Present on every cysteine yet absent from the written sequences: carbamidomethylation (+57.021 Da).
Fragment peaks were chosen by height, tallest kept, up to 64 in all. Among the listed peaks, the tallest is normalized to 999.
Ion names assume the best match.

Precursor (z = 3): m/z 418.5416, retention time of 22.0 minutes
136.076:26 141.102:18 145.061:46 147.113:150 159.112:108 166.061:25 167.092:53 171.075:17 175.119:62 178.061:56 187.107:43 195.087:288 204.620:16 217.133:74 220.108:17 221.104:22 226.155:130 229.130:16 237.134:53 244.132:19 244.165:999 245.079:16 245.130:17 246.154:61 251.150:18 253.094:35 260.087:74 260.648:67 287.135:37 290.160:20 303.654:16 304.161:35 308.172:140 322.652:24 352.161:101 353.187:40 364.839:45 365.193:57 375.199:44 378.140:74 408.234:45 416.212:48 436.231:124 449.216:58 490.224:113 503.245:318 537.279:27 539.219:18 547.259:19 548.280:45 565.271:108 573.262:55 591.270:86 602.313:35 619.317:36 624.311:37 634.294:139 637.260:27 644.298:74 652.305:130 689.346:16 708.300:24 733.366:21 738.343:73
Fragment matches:
147.113 y_1
244.165 y_2
416.212 y_4
503.245 y_5
602.313 y_6
689.346 y_7
195.087 b_2
308.172 b_3
365.193 b_4
436.231 b_5
565.271 b_6
652.305 b_7
226.155 y_2-H2O
290.160 b_3-H2O
547.259 b_6-H2O
634.294 b_7-H2O
733.366 b_8-H2O
167.092 a_2
408.234 a_5
537.279 a_6
624.311 a_7
145.061 internal SG
159.112 internal SV-CO
187.107 internal SV
251.150 internal HI
260.087 internal SGD
Matches:
1. GHIGAESVSGDPK: 0.99
PTMs: none
Chemical formula: C52H84N16O20
Precursor error: -1.4 ppm
Matched intensity: 66%
Apparently also in the isolation window: VHDPVAM[+15.9949]DEAR, charge 3, m/z 419.20; its peaks: y_1 175.119, b_2 237.134, y_2 246.154, b_3 352.161, y_3 375.199, b_4 449.216, y_4 490.224, b_5 548.280, b_6 619.317, y_5 637.260, y_6 708.300

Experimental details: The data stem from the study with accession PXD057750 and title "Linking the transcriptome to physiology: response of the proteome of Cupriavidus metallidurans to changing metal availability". The sample under study is from Cupriavidus metallidurans CH34. Sample details: medium: Tris-buffered mineral salt medium with sodium gluconate. Digestion: trypsin. The mass spectrometer used was Orbitrap Exploris 480, with HCD as the fragmentation method.